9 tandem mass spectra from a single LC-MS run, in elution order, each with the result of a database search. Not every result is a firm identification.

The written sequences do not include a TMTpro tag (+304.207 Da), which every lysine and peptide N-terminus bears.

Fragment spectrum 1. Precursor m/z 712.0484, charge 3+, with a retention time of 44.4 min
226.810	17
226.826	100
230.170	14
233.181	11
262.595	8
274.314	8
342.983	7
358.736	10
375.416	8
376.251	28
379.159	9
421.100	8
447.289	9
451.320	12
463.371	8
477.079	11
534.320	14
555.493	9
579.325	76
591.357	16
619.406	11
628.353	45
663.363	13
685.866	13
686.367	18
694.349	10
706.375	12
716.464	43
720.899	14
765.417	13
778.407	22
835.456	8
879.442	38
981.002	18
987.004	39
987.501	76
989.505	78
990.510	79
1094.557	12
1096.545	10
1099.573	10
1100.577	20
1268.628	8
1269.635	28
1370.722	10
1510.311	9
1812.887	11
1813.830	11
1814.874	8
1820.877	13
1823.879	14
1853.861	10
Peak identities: 579.33 -> y4; 694.35 -> y5 +D; 628.35 -> y7²⁺ +EK; 1370.72 -> y8 +N[+0.9840]; 685.87 -> y8²⁺; 376.25 -> b1 +A; 447.29 -> b2 +A; 534.32 -> b3 +S; 879.44 -> b6 +TEN[+0.9840]; 720.90 -> b8²⁺ +EK; 778.41 -> b9²⁺ +D; 706.38 -> p-NH3³⁺; 686.37 -> y8²⁺ M+1
ID: AASTEN[+0.9840]EKDLYQR
P(correct): 99%
Competing matches: none found
Mods: deamidation on N6

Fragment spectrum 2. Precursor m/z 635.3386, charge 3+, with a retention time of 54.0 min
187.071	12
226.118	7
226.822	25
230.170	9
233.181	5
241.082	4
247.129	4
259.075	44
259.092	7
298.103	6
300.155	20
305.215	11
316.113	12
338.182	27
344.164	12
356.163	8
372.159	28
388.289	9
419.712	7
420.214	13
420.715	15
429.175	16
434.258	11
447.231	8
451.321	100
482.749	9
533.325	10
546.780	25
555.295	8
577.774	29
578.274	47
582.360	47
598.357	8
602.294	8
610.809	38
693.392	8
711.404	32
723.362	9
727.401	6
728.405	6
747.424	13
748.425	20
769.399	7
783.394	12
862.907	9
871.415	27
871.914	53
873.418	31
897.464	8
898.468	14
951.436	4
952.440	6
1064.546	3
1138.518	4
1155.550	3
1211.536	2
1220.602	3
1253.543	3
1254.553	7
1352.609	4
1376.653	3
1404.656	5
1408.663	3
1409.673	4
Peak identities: 247.13 -> y2 +DI; 434.26 -> b1 +E; 447.23 -> b5²⁺; 482.75 -> b6²⁺ +A; 546.78 -> b7²⁺ +Q; 1220.60 -> b8 +Q; 610.81 -> b8²⁺; 723.36 -> b10²⁺ +PQ; 602.29 -> b8-NH3²⁺; 305.22 -> tag ion
ID: EHNHAAQQPQVLDI
P(correct): 65%
Competing matches: none found

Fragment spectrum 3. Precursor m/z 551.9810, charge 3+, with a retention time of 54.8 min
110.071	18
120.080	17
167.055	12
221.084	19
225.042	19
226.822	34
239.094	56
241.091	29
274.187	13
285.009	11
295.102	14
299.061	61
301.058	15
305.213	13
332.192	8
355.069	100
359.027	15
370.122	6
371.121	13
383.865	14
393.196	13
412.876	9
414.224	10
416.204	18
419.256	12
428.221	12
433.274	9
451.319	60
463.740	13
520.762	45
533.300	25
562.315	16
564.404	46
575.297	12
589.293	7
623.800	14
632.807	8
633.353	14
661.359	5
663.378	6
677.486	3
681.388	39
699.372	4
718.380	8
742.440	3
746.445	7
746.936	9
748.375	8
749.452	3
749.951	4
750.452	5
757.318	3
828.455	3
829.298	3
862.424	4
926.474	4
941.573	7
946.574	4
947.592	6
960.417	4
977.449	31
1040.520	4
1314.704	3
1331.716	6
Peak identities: 451.32 -> y1 +K; 564.40 -> y2 +L; 677.49 -> y3 +I; 433.27 -> b1 +Q; 562.32 -> b2 +E; 633.35 -> b3 +A; 748.38 -> b4 +N[+0.9840]; 862.42 -> b5 +N; 977.45 -> b6 +D; 960.42 -> b6-NH3; 305.21 -> tag ion
ID: QEAN[+0.9840]NDILK
P(correct): 95%
Competing matches: QEANN[+0.9840]DILK, 5%
Too few site-determining ions to place the modification firmly.
Mods: deamidation on N4

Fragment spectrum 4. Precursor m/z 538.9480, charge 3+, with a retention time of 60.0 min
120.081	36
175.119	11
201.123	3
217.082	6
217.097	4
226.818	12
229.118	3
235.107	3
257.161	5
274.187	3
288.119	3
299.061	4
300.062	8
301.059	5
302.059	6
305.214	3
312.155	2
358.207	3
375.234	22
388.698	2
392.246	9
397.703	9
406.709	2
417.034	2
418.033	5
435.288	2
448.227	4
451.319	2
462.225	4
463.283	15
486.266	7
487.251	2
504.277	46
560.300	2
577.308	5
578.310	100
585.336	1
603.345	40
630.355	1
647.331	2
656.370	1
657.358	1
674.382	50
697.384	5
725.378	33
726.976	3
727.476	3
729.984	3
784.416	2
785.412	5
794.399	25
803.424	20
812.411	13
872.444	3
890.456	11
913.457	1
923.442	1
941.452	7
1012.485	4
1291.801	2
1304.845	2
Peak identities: 175.12 -> y1 +R; 274.19 -> y2 +V; 375.23 -> y3 +T; 504.28 -> y4 +Q[+0.9840]; 603.35 -> y5 +V; 674.38 -> y6 +A; 803.42 -> y7 +E; 890.46 -> y8 +S; 392.25 -> b1 +S; 463.28 -> b2 +A; 578.31 -> b3 +D; 725.38 -> b4 +F; 812.41 -> b5 +S; 941.45 -> b6 +E; 1012.49 -> b7 +A; 257.16 -> y2-NH3; 358.21 -> y3-NH3; 486.27 -> y4-H2O; 487.25 -> y4-NH3; 585.34 -> y5-H2O; 656.37 -> y6-H2O; 657.36 -> y6-NH3; 785.41 -> y7-H2O; 872.44 -> y8-H2O; 560.30 -> b3-H2O; 794.40 -> b5-H2O; 923.44 -> b6-H2O; 435.29 -> a2; 697.38 -> a4; 784.42 -> a5; 913.46 -> a6; 201.12 -> TV internal; 217.08 -> SE internal; 217.10 -> FS-H2O internal; 229.12 -> VQ[+0.9840] internal; 235.11 -> FS internal; 288.12 -> SEA internal; 120.08 -> imm(F); 305.21 -> tag ion
ID: SADFSEAVQ[+0.9840]TVR
P(correct): 99%
Competing matches: none found
Mods: deamidation on Q9

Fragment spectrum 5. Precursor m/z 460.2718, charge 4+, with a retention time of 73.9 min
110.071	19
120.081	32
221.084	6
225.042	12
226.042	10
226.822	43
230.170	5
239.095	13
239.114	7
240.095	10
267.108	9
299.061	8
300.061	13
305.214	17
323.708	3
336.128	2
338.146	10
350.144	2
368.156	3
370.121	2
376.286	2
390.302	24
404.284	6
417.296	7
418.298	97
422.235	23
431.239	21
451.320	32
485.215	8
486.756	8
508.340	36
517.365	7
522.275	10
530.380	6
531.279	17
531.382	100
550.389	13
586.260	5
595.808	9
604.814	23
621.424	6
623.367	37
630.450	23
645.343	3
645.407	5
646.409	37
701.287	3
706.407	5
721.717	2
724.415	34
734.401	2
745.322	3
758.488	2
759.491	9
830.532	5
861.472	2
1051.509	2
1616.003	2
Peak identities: 451.32 -> y1 +K; 508.34 -> y2 +G; 623.37 -> y3 +N[+0.9840]; 724.42 -> y4 +T; 861.47 -> y5 +H; 431.24 -> y5²⁺; 531.28 -> y7²⁺ +AE; 604.81 -> y8²⁺ +F; 418.30 -> b1 +I; 531.38 -> b2 +L; 630.45 -> b3 +V; 706.41 -> y4-H2O; 422.24 -> y5-H2O²⁺; 486.76 -> y6-H2O²⁺; 522.28 -> y7-H2O²⁺; 595.81 -> y8-H2O²⁺; 645.34 -> y9-H2O²⁺; 390.30 -> a1; 239.11 -> HT internal; 267.11 -> EH internal; 338.15 -> AEH internal; 350.14 -> EHT-H2O internal; 368.16 -> EHT internal; 485.22 -> FAEH internal; 110.07 -> imm(H); 120.08 -> imm(F); 305.21 -> tag ion
ID: ILVFAEHTN[+0.9840]GK
P(correct): 99%
Competing matches: none found
Mods: deamidation on N9

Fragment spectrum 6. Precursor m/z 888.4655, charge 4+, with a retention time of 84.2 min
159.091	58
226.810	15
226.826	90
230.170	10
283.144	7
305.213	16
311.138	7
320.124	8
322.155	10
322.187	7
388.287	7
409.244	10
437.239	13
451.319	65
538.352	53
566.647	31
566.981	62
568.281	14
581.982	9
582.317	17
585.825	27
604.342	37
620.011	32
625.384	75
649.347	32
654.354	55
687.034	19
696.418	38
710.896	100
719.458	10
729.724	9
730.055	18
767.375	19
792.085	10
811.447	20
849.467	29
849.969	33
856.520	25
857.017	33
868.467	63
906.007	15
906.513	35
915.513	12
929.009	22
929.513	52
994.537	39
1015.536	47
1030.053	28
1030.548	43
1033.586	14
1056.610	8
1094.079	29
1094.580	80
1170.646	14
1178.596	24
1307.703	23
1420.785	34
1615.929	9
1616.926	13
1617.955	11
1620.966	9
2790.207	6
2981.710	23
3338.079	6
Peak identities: 451.32 -> y1 +K; 538.35 -> y2 +S; 625.38 -> y3 +S; 696.42 -> y4 +A; 811.45 -> y5 +D; 868.47 -> y6 +G; 1015.54 -> y7 +F; 1178.60 -> y8 +Y; 649.35 -> b4; 1033.59 -> b8; 1170.65 -> b9 +H; 585.83 -> b9²⁺; 1307.70 -> b10 +H; 654.35 -> b10²⁺; 1420.79 -> b11 +L; 710.90 -> b11²⁺; 581.98 -> b14³⁺ +PPT[+27.9949]; 929.01 -> b15²⁺ +L; 994.54 -> b16²⁺ +M; 1030.05 -> b17²⁺ +A; 687.03 -> b17³⁺; 1094.08 -> b18²⁺ +Q; 729.72 -> b18³⁺; 283.14 -> YF-CO internal; 311.14 -> YF internal; 320.12 -> FGD internal; 437.24 -> LPPT[+27.9949] internal; 568.28 -> PPT[+27.9949]LM internal; 159.09 -> imm(W); 305.21 -> tag ion; 582.32 -> b14³⁺ M+1; 730.06 -> b18³⁺ M+1; 1030.55 -> b17²⁺ M+1
ID: ATGDIATVHHLPPT[+27.9949]LMAQWYFGDASSK
P(correct): 85%
Competing matches: none found
Mods: formylation on T14

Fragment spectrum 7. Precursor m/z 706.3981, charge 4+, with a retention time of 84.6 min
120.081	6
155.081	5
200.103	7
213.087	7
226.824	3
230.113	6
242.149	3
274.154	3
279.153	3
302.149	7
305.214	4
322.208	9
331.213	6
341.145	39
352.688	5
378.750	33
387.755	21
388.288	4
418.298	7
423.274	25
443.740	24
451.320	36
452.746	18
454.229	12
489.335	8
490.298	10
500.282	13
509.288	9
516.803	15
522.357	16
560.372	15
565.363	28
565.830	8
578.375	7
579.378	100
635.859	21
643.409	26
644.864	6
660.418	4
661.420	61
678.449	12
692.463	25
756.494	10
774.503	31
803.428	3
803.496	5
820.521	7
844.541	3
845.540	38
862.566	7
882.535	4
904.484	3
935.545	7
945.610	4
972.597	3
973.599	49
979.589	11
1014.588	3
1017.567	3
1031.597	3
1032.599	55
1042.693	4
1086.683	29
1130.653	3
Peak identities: 451.32 -> y1 +K; 565.36 -> y2 +N; 678.45 -> y3 +I; 882.54 -> y5 +GF; 979.59 -> y6 +P; 490.30 -> y6²⁺; 279.15 -> b2²⁺ +N[+0.9840]H; 352.69 -> b3²⁺ +F; 904.48 -> b5 +VT; 452.75 -> b5²⁺; 1017.57 -> b6 +I; 509.29 -> b6²⁺; 1130.65 -> b7 +L; 565.83 -> b7²⁺; 644.86 -> b9²⁺ +GT; 661.42 -> y3-NH3; 331.21 -> y3-NH3²⁺; 443.74 -> b5-H2O²⁺; 500.28 -> b6-H2O²⁺; 635.86 -> b9-H2O²⁺; 302.15 -> PGF internal; 120.08 -> imm(F); 305.21 -> tag ion
ID: N[+0.9840]HFVTILGTIQGEQPGFINK
P(correct): 95%
Competing matches: none found
Mods: deamidation on N1

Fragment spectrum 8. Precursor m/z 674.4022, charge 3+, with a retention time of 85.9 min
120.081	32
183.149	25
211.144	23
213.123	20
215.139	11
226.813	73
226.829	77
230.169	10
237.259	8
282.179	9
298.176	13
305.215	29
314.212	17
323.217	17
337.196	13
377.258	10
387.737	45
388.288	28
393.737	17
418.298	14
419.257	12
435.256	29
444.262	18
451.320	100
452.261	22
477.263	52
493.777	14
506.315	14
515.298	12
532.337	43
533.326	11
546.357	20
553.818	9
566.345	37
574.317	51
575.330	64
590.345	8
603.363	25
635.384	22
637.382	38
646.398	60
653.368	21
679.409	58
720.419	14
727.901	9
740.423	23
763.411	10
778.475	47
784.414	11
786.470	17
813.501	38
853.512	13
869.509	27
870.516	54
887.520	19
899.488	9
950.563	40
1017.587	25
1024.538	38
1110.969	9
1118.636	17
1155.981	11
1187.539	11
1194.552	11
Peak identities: 451.32 -> y1 +K; 740.42 -> y3 +SW[+15.9949]; 853.51 -> y4 +L; 950.56 -> y5 +P; 477.26 -> b2 +GD; 574.32 -> b3 +P; 786.47 -> b5 +VI; 887.52 -> b6 +T; 635.38 -> y2-H2O; 869.51 -> b6-H2O; 282.18 -> IAP internal; 298.18 -> PLS internal; 305.22 -> tag ion
ID: GDPVITIAPLSW[+15.9949]K
P(correct): 75%
Competing matches: none found

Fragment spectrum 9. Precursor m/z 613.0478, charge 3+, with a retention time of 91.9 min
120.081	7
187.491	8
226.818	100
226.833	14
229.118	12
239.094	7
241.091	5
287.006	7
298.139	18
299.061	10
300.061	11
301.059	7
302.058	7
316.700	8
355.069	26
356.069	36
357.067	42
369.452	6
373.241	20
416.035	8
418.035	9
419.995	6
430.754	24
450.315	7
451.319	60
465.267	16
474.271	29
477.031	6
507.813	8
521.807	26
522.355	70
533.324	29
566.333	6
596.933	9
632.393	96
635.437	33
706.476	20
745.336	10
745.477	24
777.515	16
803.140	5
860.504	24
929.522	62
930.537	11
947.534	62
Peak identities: 451.32 -> y1 +K; 522.36 -> y2 +A; 635.44 -> y3 +L; 706.48 -> y4 +A; 777.52 -> y5 +A; 533.32 -> b2 +DL; 632.39 -> b3 +V; 745.48 -> b4 +L; 860.50 -> b5 +N[+0.9840]; 947.53 -> b6 +S; 929.52 -> b6-H2O; 229.12 -> LN[+0.9840] internal
ID: DLVLN[+0.9840]SIAALAK
P(correct): 90%
Competing matches: none found
Mods: deamidation on N5

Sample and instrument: The protein sample was treated with trypsin for digestion. The instrument in this experiment was Orbitrap Fusion Lumos.